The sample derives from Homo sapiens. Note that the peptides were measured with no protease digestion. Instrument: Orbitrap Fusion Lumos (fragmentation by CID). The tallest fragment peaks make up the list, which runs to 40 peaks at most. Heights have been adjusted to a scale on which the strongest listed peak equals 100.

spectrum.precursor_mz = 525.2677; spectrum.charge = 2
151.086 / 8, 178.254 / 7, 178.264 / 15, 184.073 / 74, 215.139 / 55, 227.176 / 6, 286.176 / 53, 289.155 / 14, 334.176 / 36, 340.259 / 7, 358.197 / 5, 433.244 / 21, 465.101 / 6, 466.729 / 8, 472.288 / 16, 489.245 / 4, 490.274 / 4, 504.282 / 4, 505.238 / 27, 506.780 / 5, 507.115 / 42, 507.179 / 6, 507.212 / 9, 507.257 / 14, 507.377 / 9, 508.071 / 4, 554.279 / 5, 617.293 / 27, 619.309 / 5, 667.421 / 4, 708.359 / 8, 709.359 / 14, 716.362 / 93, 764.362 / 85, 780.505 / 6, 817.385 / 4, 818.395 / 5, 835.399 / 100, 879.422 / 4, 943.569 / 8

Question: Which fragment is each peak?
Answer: 215.139 y2, 286.176 y3, 433.244 y4, 504.282 y5, 619.309 y6, 716.362 y7, 879.422 y8, 334.176 b3, 617.293 b6, 764.362 b7, 835.399 b8, 817.385 b8-18

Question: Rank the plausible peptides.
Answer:
- GLYPDAFAPV - 99%

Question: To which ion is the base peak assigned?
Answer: Peak m/z 835.399 -> b8: the first 8 residues (GLYPDAFA), charge 1+.

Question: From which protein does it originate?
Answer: Neutrophil elastase (ELANE, P08246), residues 226 to 235.

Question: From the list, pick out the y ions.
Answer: y2, y3, y4, y5, y6, y7 and y8.